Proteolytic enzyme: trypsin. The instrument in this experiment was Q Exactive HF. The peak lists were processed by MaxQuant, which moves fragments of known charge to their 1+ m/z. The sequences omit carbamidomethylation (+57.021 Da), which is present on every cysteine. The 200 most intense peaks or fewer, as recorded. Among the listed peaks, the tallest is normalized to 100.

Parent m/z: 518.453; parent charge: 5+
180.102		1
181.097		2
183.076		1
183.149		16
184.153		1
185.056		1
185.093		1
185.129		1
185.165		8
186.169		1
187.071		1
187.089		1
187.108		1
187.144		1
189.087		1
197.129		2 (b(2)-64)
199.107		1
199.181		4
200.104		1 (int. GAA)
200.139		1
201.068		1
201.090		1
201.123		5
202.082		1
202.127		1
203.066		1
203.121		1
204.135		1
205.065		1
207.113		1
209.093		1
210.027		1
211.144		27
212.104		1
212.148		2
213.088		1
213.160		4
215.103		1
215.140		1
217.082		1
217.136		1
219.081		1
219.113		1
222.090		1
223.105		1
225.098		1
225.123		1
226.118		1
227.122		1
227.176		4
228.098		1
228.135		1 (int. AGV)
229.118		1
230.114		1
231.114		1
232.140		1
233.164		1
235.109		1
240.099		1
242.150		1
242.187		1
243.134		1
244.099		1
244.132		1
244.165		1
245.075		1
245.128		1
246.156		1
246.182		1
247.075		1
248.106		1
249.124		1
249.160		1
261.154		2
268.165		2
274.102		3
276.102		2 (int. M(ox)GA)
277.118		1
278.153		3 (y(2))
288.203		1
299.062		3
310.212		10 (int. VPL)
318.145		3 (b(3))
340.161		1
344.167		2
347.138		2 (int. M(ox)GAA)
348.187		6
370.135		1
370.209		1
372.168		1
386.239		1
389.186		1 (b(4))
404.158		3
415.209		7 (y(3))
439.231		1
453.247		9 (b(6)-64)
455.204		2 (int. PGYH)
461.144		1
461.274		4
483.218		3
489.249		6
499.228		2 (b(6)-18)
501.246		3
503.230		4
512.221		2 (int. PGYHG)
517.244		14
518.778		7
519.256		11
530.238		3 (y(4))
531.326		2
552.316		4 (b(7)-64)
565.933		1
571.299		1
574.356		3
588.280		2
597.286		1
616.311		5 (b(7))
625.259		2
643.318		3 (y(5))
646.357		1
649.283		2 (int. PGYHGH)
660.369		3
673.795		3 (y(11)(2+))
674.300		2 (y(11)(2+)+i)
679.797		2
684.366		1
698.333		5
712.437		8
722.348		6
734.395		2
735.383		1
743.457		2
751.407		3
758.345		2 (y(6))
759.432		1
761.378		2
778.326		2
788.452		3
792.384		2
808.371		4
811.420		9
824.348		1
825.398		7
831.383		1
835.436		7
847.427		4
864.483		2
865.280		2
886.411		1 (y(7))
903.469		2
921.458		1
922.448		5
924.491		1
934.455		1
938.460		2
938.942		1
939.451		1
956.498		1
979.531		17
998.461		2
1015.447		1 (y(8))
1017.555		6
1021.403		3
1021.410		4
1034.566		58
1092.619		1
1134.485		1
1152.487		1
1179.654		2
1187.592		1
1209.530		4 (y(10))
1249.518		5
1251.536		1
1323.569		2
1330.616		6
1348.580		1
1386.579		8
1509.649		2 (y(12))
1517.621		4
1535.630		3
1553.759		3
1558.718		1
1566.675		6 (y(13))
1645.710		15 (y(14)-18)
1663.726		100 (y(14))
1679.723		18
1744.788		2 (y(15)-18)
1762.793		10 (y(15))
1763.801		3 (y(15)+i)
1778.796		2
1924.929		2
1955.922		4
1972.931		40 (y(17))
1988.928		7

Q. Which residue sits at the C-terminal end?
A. K, lysine.

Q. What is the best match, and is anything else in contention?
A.
1) IM(ox)GAAGVPLVPGYHGHEQDIDHMK [almost certain, 99%]

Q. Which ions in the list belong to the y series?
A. y2, y3, y4, y5, y6, y7, y8, y10, y11, y12, y13, y14, y15 and y17.

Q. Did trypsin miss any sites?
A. None were missed.